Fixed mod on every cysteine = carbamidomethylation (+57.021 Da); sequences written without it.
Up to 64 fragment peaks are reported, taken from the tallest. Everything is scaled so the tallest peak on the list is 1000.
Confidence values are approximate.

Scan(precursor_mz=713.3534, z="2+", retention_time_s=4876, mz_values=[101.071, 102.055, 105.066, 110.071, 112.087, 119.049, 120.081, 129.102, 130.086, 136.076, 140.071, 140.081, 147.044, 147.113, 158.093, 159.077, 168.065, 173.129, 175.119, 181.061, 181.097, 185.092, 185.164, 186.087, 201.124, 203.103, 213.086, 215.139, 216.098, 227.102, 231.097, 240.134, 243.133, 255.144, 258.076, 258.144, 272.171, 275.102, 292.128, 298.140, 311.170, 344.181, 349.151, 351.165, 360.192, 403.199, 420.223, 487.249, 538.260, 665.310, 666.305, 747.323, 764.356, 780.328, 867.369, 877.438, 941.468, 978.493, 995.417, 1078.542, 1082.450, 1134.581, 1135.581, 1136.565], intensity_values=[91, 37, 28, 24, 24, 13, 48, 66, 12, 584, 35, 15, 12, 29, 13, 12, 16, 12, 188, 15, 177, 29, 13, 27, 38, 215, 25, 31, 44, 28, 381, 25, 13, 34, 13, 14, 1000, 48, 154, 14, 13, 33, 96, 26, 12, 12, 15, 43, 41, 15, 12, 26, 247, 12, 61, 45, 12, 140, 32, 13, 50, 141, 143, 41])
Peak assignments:
y1 175.119
y4 538.260
y6 764.356
y7 877.438
y8 978.493
y10 1134.581
b2 292.128
b3 349.151
y1-NH3 158.093
y6-NH3 747.323
b2-NH3 275.102
b9-H2O 941.468
internal GVT-H2O 240.134
internal GVT 258.144
internal PEA 298.140
imm. Q 101.071
imm. E 102.055
imm. R-NH3 112.087
imm. Y 136.076
y10 isotope 1135.581
Ranked matches:
  YQGVTIPEAYER | 99%
Formula: C64H96N16O21; Monoisotopic mass: 1424.6936 Da; Error: -0.9 ppm; Share of listed intensity explained: 43%
Further peaks fit a co-eluting peptide: TELSQSDMFDPR (2+, m/z 713.32): b2 231.097, y2 272.171, b3 344.181, y5 665.310, y6 780.328, y7 867.369, y8 995.417, y9 1082.450

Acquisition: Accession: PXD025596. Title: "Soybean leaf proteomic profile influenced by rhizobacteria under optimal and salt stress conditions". The biological source of the sample is Glycine max. Sample details: material: leaf; setting: growth chamber, vermiculite; time: 28 days after planting. Enzymatic digestion was performed using trypsin. The spectra were recorded on Q Exactive HF.